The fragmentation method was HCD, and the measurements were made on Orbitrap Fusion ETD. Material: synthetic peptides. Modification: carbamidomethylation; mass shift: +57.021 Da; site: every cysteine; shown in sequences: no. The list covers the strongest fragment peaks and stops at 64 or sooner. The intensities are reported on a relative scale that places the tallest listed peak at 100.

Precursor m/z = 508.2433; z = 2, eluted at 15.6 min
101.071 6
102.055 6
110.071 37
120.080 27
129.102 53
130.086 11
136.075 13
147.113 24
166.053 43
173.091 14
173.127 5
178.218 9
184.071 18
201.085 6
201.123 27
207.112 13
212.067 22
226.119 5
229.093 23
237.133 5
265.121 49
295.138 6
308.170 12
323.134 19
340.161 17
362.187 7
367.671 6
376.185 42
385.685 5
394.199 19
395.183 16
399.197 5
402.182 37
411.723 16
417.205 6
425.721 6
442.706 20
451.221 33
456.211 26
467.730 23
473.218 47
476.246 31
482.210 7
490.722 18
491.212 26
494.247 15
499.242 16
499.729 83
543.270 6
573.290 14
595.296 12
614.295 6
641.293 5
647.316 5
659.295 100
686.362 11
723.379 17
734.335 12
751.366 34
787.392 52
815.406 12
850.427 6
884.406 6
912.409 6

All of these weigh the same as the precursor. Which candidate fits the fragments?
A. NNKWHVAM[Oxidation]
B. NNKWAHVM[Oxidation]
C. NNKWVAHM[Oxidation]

Option B. Series b and y, matched ions: 10 for A, 15 for B and 10 for C.

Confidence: firm
Annotated peaks: y1 = 166.053, y2 = 265.121, y3 = 402.182, y4 = 473.218, y5 = 659.295, y6 = 787.392, y6 2+ = 394.199, y7 2+ = 451.221, b2 = 229.093, b4 = 543.270, b5 = 614.295, b6 = 751.366, b6 2+ = 376.185, b7 = 850.427, b7 2+ = 425.721, y1-CH4SO = 102.055, y2-CH4SO = 201.123, y5-CH4SO = 595.296, y6-NH3 2+ = 385.685, y7-NH3 = 884.406, y7-NH3 2+ = 442.706, b2-NH3 = 212.067, b3-NH3 = 340.161, b6-NH3 = 734.335, b6-NH3 2+ = 367.671, b7-NH3 2+ = 417.205, a6 = 723.379, precursor-CH4SO 2+ = 476.246, precursor-H2O 2+ = 499.242, precursor-NH3 2+ = 499.729, internal HV = 237.133, internal AHV = 308.170, internal WAH = 395.183, internal WAHV = 494.247, imm(H) = 110.071